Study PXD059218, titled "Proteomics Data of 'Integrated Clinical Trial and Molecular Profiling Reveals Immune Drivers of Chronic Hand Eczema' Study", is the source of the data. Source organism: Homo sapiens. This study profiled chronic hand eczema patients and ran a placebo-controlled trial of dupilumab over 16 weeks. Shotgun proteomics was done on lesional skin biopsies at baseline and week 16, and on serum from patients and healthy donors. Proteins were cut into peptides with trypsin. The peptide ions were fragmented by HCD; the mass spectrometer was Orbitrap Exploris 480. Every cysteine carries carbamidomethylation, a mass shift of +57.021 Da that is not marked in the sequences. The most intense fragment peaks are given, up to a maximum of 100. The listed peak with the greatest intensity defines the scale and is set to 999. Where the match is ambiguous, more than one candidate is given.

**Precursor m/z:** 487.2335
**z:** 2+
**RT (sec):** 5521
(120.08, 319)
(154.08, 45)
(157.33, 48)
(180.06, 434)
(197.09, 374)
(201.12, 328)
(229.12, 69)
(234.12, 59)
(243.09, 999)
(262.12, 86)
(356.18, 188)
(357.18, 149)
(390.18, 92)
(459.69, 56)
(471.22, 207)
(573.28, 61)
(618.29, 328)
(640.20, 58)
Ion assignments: 243.09 b(2); 618.29 y(6); 356.18 b(3); 357.18 y(7)-18^2
Proposed peptide: [+42.0106]-AELEGAGER [0.90]
Mods: acetylation on the N-terminus | Molecular formula: C39H64N12O17 | Calculated mass: 972.4512 Da | Precursor error: +1.2 ppm | Backbone bonds with an ion: 2 of 8 | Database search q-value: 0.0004 | From protein: Isoform 2 of Negative elongation factor B (NELFB, Q8WX92-2) | Protein's organism: Homo sapiens | Residues whose order the peaks leave open: A1-E2, E4-R9